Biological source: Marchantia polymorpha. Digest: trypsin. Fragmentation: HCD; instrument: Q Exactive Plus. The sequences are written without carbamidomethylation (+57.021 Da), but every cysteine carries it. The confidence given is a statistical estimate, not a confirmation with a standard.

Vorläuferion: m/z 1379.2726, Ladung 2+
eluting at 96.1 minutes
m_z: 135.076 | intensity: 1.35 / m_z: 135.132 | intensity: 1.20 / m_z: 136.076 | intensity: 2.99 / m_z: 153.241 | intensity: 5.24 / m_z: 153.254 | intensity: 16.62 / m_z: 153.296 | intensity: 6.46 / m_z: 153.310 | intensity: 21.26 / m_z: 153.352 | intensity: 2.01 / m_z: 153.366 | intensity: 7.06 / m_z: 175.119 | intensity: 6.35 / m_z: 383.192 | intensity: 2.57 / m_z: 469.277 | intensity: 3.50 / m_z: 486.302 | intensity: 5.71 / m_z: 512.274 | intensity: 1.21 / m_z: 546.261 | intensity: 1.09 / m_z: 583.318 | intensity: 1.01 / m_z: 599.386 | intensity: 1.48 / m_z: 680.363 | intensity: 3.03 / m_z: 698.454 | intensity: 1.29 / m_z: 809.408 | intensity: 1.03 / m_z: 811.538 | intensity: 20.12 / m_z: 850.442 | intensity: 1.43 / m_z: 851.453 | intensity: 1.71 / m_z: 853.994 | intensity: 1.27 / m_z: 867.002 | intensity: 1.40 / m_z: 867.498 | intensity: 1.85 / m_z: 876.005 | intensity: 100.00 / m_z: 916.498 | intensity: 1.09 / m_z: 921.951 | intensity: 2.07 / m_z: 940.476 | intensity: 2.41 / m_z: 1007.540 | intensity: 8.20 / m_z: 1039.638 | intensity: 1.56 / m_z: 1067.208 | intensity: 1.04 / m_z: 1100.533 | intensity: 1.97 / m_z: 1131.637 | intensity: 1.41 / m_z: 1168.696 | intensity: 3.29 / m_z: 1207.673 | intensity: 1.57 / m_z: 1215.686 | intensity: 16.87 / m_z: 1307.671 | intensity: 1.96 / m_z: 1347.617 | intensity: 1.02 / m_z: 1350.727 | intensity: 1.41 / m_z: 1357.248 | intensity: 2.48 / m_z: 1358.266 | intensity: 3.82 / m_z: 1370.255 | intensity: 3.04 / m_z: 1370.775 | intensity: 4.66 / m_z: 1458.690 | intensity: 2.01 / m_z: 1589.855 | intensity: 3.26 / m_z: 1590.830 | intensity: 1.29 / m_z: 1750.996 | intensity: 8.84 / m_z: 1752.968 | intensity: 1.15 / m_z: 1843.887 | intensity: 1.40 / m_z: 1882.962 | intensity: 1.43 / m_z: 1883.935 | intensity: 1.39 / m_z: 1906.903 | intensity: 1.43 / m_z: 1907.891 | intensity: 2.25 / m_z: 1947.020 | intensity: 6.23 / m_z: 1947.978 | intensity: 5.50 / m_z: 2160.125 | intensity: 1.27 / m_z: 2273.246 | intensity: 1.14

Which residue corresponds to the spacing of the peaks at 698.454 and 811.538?
Observed difference: 113.084. Matching residue: leucine or isoleucine (L/I). Residue mass: 113.084.

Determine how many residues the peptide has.
Residues: 25.

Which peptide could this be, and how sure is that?
VVEPAPSVIDPTLRDELDIVIPTIR [0.99]

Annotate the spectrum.
175.119 y1 | 469.277 y4-17 | 486.302 y4 | 512.274 int PSVID | 583.318 int PTLRD | 599.386 y5 | 680.363 b7 | 698.454 y6 | 811.538 y7 | 867.002 y15-18^2+ | 867.498 y15-17^2+ | 876.005 y15^2+ | 916.498 b17^2+ | 1007.540 b10 | 1039.638 y9 | 1131.637 y20^2+ | 1168.696 y10 | 1215.686 y22^2+ | 1370.255 prec-18^2+ | 1370.775 prec-17^2+ | 1589.855 b15 | 1750.996 y15 | 1947.020 b18

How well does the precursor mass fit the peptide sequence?
m/z (calc) = 1379.2735; error = -0.6 ppm.

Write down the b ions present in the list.
b7, b10, b15, b17 and b18.

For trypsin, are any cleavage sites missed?
The peptide has 1, after R14.